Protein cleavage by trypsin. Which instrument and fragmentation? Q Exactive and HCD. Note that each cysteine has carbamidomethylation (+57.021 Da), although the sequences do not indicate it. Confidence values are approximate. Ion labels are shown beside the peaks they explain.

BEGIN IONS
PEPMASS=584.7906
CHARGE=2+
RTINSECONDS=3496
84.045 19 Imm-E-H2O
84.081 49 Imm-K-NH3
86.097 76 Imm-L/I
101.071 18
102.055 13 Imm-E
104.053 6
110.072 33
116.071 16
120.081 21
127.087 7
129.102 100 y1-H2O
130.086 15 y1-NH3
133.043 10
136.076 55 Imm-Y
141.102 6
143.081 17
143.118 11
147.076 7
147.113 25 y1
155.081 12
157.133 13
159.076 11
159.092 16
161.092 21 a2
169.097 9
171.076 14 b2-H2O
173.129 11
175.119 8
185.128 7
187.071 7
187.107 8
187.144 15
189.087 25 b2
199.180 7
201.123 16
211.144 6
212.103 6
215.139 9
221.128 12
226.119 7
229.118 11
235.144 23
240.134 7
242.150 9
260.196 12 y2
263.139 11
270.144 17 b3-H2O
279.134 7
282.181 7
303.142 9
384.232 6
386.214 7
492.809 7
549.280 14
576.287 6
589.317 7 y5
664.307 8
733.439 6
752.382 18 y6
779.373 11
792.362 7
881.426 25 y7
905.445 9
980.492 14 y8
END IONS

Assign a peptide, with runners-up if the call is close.
STVEYEAELK 99%

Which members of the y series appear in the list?
y1, y2, y5, y6, y7 and y8.

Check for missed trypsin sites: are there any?
None.